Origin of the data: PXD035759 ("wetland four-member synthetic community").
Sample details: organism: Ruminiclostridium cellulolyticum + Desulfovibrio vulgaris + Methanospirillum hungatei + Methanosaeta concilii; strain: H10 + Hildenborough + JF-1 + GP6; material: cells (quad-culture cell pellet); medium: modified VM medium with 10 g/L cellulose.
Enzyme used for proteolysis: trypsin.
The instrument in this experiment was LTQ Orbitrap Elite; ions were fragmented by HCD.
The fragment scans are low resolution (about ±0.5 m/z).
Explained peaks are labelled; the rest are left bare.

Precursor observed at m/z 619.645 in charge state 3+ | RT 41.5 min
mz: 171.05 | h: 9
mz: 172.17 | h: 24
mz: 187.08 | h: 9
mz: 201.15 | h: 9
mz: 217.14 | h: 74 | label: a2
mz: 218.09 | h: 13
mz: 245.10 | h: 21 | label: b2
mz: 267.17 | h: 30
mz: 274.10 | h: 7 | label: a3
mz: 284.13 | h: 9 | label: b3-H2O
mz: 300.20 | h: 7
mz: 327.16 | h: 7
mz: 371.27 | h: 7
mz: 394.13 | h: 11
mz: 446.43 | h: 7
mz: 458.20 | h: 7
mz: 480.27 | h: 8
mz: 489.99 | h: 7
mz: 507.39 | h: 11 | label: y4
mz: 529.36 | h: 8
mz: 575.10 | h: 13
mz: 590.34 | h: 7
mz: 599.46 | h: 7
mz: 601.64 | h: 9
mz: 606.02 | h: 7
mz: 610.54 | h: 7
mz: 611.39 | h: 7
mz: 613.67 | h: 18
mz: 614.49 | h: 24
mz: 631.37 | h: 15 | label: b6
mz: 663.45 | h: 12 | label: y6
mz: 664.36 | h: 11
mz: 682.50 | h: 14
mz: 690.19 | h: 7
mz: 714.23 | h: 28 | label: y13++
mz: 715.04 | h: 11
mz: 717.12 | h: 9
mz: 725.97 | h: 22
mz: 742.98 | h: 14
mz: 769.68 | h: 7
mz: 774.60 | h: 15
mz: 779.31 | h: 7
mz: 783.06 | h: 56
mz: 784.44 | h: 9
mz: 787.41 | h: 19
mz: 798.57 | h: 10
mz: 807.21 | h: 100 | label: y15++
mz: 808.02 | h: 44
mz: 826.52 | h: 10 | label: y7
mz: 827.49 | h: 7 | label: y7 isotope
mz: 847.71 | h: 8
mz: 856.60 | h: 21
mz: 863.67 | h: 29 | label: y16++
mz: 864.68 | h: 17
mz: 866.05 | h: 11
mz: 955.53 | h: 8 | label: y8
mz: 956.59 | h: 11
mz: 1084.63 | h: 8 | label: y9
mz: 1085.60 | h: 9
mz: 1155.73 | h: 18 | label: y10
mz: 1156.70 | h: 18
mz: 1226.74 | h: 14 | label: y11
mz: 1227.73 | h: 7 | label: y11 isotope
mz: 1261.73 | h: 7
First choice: MLGESLAAEEYGVGFRK (prob. 0.99)
Mods: none; Chemical formula: C82H129N21O26S; Monoisotopic mass: 1855.9138 Da; Bonds covered: 10 of 16; Protein: Extracellular solute-binding protein family 3 (Ccel_0885, B8I8M4); Location: 229-245; Organism: Ruminiclostridium cellulolyticum; Observed mass: 1855.913 Da; Order not shown by the fragments: G3-E4, S5-L6, G12-V13, G14-K17